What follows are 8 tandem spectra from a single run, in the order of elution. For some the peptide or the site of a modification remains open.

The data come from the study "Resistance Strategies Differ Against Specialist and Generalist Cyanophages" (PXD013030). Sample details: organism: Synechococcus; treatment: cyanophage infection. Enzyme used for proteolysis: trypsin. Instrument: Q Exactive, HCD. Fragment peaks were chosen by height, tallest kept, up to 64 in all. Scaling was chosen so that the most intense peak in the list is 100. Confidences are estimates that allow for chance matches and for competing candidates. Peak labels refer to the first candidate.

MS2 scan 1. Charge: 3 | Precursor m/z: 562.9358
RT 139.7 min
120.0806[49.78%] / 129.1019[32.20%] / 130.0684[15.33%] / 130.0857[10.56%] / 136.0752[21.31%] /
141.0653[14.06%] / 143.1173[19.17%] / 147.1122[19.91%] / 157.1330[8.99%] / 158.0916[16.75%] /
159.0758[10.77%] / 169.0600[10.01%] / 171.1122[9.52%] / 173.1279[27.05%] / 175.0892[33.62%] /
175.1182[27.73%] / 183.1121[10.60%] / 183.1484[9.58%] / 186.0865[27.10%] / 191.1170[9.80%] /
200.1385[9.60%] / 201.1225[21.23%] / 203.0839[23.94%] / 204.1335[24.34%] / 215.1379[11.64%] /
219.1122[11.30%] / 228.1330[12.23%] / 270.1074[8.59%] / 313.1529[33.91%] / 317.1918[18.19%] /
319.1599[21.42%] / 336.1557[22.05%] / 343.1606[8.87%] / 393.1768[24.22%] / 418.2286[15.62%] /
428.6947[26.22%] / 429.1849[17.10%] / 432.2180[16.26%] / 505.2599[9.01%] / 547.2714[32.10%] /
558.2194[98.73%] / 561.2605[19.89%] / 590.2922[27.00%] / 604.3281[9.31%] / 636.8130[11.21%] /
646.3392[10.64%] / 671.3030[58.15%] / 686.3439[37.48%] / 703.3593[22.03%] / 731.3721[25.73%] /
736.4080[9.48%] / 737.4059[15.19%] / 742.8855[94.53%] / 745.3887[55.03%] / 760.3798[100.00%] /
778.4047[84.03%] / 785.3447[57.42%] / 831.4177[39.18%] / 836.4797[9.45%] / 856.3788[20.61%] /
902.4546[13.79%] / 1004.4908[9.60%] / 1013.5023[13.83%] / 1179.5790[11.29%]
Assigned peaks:
147.1122,y1
204.1335,y2
319.1599,y3
418.2286,y4
547.2714,y5
646.3392,y6
703.3593,y7
760.3798,y8
831.4177,y9
902.4546,y10
558.2194,b5
671.3030,b6
785.3447,b7
856.3788,b8
129.1019,y1-H2O
130.0857,y1-NH3
186.0865,int AGG
343.1606,int GGVE
Ranked matches:
1. M(+15.99)AID(-18.01)EINAAGGVEVDGK (65%)
2. M(+15.99)AIDE(-18.01)INAAGGVEVDGK (25%)
The doubt is over which residue is modified.
Neutral mass: 1685.786 Da

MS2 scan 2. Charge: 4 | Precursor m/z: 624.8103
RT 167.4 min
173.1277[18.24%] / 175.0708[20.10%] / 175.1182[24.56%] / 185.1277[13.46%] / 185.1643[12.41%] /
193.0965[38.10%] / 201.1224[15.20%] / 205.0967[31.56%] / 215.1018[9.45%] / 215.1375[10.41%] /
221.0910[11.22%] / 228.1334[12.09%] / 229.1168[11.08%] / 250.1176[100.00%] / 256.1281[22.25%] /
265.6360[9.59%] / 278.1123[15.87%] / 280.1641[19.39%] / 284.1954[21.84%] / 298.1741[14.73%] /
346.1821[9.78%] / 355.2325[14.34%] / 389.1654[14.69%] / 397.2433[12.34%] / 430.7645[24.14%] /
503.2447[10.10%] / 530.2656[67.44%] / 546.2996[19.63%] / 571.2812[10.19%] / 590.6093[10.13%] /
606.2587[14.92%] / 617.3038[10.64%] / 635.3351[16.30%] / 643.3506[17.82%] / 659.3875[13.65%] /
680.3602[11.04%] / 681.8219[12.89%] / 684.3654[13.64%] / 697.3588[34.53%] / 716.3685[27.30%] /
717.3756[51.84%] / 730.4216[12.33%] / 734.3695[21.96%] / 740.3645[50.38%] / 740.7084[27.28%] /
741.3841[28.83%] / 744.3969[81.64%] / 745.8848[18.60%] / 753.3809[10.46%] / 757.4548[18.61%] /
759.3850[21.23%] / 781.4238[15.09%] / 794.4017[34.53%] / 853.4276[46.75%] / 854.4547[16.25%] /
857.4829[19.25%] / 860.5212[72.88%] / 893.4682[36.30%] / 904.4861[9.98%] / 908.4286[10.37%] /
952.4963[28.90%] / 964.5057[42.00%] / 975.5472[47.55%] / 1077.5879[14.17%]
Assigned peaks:
175.1182,y1
346.1821,y3
530.2656,y5
265.6360,y5^2
643.3506,y6
744.3969,y7
857.4829,y8
717.3756,y13^2
781.4238,y14^2
952.4963,y17^2
635.3351,y17^3
697.3588,y18^3
278.1123,b2
250.1176,a2
280.1641,int LPS-H2O
298.1741,int LPS
Ranked matches:
1. (+57.02)-GYEWDNIKPQVDHITLPSGNR (40%)
2. GYE(+57.02)WDNIKPQVDHITLPSGNR (15%)
The doubt is over which residue is modified.
Neutral mass: 2495.212 Da

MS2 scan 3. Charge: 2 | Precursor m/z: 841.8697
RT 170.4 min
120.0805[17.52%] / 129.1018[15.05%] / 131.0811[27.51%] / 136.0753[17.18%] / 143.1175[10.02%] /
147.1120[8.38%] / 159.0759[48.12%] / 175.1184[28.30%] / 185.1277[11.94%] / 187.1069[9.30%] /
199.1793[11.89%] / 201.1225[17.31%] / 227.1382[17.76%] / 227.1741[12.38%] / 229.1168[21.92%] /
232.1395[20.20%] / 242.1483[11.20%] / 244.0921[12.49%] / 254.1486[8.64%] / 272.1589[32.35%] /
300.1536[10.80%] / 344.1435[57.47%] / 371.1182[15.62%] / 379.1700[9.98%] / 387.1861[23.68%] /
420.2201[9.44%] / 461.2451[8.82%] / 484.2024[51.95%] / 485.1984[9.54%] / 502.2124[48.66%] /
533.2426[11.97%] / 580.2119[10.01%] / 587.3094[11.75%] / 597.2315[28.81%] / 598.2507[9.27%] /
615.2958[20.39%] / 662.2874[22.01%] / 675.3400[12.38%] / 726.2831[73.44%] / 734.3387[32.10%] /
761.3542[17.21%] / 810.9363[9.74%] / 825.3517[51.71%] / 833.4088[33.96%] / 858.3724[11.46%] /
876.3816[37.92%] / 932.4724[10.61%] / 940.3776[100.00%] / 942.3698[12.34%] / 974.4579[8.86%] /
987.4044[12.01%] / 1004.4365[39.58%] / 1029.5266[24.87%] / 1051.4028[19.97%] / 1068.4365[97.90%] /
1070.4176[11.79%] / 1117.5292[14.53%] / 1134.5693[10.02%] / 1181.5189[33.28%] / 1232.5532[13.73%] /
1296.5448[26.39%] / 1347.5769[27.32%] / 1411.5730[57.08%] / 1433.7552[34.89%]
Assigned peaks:
175.1184,y1
232.1395,y2
379.1700,y3
726.2831,y5
825.3517,y6
940.3776,y7
1068.4365,y8
1181.5189,y9
1296.5448,y10
1411.5730,y11
159.0759,b2
272.1589,b3
387.1861,b4
502.2124,b5
615.2958,b6
858.3724,b8
533.2426,y4-CH4SO
580.2119,y4-NH3
662.2874,y5-CH4SO
761.3542,y6-CH4SO
876.3816,y7-CH4SO
1004.4365,y8-CH4SO
1051.4028,y8-NH3
1117.5292,y9-CH4SO
1232.5532,y10-CH4SO
1347.5769,y11-CH4SO
254.1486,b3-H2O
484.2024,b5-H2O
131.0811,a2
185.1277,int AI
201.1225,int ID-CO
229.1168,int ID
242.1483,int LQ
244.0921,int QD
300.1536,int AID
344.1435,int IDD
Ranked matches:
1. SAIDDLQDVEW(+31.99)M(+15.99)GR (90%)
Formula: C69H107N19O28S; Neutral mass: 1681.725 Da

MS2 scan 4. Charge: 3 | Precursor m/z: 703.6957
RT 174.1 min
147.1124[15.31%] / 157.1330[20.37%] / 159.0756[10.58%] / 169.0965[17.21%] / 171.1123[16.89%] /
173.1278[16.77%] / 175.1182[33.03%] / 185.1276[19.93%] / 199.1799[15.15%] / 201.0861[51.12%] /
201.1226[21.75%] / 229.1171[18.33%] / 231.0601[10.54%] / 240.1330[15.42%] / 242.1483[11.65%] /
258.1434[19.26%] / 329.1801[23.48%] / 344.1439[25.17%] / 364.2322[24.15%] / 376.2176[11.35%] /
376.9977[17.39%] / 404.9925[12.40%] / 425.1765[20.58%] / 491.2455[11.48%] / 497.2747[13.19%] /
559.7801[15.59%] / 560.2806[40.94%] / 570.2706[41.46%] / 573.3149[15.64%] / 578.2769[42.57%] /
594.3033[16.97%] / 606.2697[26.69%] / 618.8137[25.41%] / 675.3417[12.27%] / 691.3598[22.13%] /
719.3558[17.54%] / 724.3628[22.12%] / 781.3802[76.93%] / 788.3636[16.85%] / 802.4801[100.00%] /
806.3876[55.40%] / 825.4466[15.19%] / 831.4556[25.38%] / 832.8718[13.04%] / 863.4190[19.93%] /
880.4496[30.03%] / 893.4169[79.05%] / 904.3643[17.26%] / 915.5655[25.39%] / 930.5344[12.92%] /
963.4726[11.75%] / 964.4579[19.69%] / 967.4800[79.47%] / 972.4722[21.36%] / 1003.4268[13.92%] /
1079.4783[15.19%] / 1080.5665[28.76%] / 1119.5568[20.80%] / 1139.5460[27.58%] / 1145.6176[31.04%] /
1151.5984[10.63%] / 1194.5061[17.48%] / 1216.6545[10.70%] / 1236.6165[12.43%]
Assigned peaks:
147.1124,y1
376.2176,y3
491.2455,y4
578.2769,y5
691.3598,y6
806.3876,y7
893.4169,y8
964.4579,y9
1079.4783,y10
1194.5061,y11
364.2322,b3
802.4801,b7
915.5655,b8
1145.6176,b10
573.3149,b10^2
1216.6545,b11
258.1434,y2-NH3
199.1799,a2
344.1439,int IDD
Ranked matches:
1. LLHPELVIDDASS(+27.99)LSDTQK (70%)
2. LLHPELVIDDASSLS(+27.99)DTQK (20%)
The doubt is over which residue is modified.
Neutral mass: 2108.065 Da

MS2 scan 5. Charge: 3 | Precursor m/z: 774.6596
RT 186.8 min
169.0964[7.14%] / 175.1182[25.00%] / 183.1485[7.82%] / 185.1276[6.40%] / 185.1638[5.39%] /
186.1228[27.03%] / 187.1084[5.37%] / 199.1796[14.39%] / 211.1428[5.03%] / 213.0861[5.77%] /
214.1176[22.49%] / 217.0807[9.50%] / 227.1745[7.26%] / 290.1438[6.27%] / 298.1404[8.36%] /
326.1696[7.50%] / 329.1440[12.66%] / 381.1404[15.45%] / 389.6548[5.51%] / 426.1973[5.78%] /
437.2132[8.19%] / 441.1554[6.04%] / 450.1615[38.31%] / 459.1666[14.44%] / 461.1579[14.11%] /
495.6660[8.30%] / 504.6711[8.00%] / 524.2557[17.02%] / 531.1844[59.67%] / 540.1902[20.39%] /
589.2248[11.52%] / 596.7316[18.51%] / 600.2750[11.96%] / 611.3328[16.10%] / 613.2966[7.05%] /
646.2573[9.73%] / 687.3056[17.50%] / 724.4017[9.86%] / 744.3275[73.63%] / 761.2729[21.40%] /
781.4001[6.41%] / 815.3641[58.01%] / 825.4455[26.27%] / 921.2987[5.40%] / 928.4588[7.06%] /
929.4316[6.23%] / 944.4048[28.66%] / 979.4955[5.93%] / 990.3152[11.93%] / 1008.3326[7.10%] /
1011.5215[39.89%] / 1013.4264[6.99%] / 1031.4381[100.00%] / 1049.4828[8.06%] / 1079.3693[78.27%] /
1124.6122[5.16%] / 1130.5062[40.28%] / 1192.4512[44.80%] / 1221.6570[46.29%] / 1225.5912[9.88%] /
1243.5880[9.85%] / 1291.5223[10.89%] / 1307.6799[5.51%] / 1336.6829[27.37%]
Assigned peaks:
175.1182,y1
290.1438,y2
437.2132,y3
600.2750,y4
687.3056,y5
744.3275,y6
815.3641,y7
944.4048,y8
1031.4381,y9
1130.5062,y10
1243.5880,y11
589.2248,b5
761.2729,b7
921.2987,b8
1008.3326,b9
1079.3693,b10
1192.4512,b11
1291.5223,b12
1013.4264,y9-H2O
613.2966,y11-H2O^2
990.3152,b9-H2O
169.0964,int VS-H2O
185.1276,int AL
187.1084,int VS
213.0861,int E(-18.01)T
217.0807,int SE
Ranked matches:
1. M(+15.99)E(-18.01)TTQGDC(+57.02)SALVSEAGSYFDR (30%)
2. M(+15.99)ET(-18.01)TQGDC(+57.02)SALVSEAGSYFDR (20%)
3. M(+15.99)ETT(-18.01)QGDC(+57.02)SALVSEAGSYFDR (20%)
4. M(+15.99)ETTQGD(-18.01)C(+57.02)SALVSEAGSYFDR (15%)
The doubt is over which residue is modified.
Neutral mass: 2320.957 Da

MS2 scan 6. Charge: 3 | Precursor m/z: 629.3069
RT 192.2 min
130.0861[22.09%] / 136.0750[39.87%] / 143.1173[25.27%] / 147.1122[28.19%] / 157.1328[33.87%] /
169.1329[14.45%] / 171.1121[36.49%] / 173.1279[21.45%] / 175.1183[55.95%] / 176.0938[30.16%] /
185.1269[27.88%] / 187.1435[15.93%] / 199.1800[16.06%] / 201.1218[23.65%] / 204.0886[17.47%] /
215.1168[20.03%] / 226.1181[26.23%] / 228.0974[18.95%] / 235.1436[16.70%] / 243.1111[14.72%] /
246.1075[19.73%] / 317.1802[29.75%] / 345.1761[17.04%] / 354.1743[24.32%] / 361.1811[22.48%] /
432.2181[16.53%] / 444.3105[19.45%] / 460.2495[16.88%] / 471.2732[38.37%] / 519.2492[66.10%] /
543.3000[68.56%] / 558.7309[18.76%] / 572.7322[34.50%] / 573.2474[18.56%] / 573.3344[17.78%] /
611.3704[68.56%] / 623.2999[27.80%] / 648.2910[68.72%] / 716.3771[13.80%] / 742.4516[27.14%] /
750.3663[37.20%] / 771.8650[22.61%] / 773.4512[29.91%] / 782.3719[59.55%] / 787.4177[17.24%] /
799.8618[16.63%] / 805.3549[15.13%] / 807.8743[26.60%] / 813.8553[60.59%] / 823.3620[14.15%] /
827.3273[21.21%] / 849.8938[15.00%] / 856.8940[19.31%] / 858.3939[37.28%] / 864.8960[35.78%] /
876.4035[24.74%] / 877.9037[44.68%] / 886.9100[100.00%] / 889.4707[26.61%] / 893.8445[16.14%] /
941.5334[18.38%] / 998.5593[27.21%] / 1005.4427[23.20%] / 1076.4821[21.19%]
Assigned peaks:
147.1122,y1
742.4516,y7
750.3663,y14^2
807.8743,y15^2
858.3939,y16^2
886.9100,y17^2
171.1121,b2
130.0861,y1-NH3
849.8938,y16-NH3^2
877.9037,y17-H2O^2
143.1173,a2
623.2999,precursor-H2O^3
Ranked matches:
1. LGTDAGMLAFEPATVNIK, carrying a potassium ion in place of a proton (+37.956 Da) at an undetermined site (30%)
Neutral mass: 1884.899 Da

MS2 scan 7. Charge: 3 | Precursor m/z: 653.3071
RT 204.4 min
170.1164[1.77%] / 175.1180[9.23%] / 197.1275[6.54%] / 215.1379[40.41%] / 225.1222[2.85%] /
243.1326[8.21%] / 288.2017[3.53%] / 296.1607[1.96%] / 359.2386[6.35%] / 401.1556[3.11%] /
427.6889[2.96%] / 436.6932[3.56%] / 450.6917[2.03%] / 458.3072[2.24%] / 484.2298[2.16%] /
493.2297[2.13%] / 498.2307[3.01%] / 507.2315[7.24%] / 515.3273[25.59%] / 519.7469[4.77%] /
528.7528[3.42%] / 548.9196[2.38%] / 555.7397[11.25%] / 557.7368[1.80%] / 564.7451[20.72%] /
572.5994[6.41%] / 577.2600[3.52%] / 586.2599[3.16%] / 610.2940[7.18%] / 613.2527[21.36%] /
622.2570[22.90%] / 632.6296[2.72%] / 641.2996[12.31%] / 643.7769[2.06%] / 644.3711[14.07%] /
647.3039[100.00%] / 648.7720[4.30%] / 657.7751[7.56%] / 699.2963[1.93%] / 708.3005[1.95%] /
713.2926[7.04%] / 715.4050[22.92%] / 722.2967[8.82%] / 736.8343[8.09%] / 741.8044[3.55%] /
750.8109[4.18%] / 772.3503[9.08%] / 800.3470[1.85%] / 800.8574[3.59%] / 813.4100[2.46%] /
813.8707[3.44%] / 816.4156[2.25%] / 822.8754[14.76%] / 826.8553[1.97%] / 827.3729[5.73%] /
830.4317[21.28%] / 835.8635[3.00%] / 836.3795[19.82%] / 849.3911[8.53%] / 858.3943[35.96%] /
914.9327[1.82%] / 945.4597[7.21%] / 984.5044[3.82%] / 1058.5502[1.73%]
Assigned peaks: no ion series assigned
Ranked matches: unassigned
Neutral mass: 1956.899 Da

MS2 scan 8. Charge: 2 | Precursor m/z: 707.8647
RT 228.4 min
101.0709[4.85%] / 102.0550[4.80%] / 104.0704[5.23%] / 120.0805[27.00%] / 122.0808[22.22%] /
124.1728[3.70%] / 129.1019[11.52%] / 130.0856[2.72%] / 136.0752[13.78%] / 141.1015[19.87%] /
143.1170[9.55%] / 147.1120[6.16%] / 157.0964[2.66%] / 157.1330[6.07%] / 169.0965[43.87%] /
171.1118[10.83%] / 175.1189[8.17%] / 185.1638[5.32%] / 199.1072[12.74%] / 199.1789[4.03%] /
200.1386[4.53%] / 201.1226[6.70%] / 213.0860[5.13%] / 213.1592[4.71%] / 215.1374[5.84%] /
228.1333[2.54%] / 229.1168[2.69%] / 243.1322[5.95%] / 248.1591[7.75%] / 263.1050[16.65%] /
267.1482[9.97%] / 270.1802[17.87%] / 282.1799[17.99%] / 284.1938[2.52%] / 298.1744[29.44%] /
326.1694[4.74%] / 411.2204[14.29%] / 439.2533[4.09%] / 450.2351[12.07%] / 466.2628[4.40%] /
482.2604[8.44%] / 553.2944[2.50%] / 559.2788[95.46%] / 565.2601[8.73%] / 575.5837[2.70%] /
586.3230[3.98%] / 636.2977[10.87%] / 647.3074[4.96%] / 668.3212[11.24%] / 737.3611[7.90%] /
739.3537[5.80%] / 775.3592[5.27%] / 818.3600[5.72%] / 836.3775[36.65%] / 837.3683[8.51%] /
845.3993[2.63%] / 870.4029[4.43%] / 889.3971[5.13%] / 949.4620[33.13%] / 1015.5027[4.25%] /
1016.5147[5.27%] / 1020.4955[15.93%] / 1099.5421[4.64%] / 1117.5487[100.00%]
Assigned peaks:
147.1120,y1
248.1591,y2
450.2351,y4
565.2601,y5
636.2977,y6
836.3775,y8
949.4620,y9
1020.4955,y10
1117.5487,y11
559.2788,y11^2
199.1072,b2
298.1744,b3
466.2628,b5
129.1019,y1-H2O
130.0856,y1-NH3
818.3600,y8-H2O
1099.5421,y11-H2O
171.1118,a2
270.1802,a3
141.1015,int PA-CO
169.0965,int PA
185.1638,int LV-CO
213.1592,int LV
215.1374,int IE-CO
243.1322,int IE
282.1799,int PAI
411.2204,int PAIE
482.2604,int PAIEA
553.2944,int PAIEAA
102.0550,imm(E)
Ranked matches:
1. (+27.99)-GLVPAIEAADAMTK (85%)
Formula: C61H103N15O21S; Neutral mass: 1413.715 Da